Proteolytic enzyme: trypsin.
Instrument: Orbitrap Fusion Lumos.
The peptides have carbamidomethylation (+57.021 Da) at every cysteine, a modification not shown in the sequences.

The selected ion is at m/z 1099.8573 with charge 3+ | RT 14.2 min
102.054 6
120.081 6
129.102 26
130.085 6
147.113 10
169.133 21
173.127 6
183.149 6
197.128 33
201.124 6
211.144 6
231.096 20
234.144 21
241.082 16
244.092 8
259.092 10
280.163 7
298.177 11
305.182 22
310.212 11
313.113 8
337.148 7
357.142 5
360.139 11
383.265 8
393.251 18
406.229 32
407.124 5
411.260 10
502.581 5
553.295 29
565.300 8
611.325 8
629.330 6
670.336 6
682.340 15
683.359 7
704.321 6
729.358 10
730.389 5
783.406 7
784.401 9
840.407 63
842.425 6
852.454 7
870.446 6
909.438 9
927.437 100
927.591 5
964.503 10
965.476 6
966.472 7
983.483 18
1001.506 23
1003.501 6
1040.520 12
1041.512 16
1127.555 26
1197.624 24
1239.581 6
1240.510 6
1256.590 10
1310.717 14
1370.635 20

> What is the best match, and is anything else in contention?
  EDKPLSLSMPVITEEEENESLSGTEFTASK: 0.99

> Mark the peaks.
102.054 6 a1
120.081 6 F immonium
129.102 26 y1-H2O
130.085 6 y1-NH3
147.113 10 y1
169.133 21 PV-CO internal
173.127 6 LS-CO internal
183.149 6 PL-CO internal
197.128 33 PV internal
201.124 6 LS internal
211.144 6 PL internal
231.096 20 TE internal
234.144 21 y2
241.082 16 EE-H2O internal
244.092 8 EN internal
259.092 10 EE internal
280.163 7 PLS-H2O internal
298.177 11 PLS internal
305.182 22 y3
310.212 11 PVI internal
313.113 8 ?
337.148 7 ?
357.142 5 ?
360.139 11 TEE internal
383.265 8 ?
393.251 18 ?
406.229 32 y4
407.124 5 ?
411.260 10 PLSL internal
502.581 5 ?
553.295 29 y5
565.300 8 b5-H2O
611.325 8 ?
629.330 6 PLSLSM internal
670.336 6 b6
682.340 15 y6
683.359 7 ?
704.321 6 ?
729.358 10 ?
730.389 5 ?
783.406 7 ?
784.401 9 ?
840.407 63 y8
842.425 6 ?
852.454 7 b8-H2O
870.446 6 b8
909.438 9 y9-H2O
927.437 100 y9
927.591 5 ?
964.503 10 ?
965.476 6 ?
966.472 7 ?
983.483 18 b9-H2O
1001.506 23 b9
1003.501 6 ?
1040.520 12 y10
1041.512 16 ?
1127.555 26 y11
1197.624 24 b11
1239.581 6 y12-NH3
1240.510 6 ?
1256.590 10 y12
1310.717 14 ?
1370.635 20 y13